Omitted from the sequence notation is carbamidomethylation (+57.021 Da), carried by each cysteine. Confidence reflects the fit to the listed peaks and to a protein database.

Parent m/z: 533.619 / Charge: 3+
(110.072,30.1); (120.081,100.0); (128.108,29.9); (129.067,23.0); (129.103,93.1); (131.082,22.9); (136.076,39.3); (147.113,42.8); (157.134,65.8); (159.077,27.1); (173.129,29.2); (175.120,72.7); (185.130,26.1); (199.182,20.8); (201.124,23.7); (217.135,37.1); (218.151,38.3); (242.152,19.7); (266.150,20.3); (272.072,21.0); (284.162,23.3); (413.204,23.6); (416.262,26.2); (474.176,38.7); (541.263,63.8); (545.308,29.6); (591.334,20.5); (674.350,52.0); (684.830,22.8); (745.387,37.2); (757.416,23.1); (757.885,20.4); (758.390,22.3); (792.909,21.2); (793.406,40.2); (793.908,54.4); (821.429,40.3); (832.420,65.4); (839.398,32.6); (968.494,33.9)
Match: (ac)-LQEAGILSAEELQR
Reliability: 0.90
Modified residues: acetylation on the N-terminus
Calculated mass: 1597.8312 Da
Share of listed intensity explained: 31%
Protein: Plectin (PLEC, Q15149)
Taxon: Homo sapiens
Observed mass: 1597.835 Da
Fragment assignments:
a1 128.11
y1 175.12
internal-AGI 242.15
b2-H2O 266.15
b2 284.16
b3 413.20
y3 416.26
b5 541.26
y4 545.31
y5 674.35
y6 745.39
y7 832.42

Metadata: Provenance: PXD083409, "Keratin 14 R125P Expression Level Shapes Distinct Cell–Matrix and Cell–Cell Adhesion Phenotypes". Taxonomy: Homo sapiens. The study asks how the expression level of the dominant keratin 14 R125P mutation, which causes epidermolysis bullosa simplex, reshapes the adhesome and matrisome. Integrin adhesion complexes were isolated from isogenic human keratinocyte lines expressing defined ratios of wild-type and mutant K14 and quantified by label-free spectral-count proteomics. Recorded for this sample: material: integrin adhesion complexes from keratinocytes; time: 72 h culture; extract: DTBP-crosslinked integrin adhesion complex isolation, in-gel trypsin digestion. Proteins were proteolysed with trypsin. Which instrument? Q Exactive HF.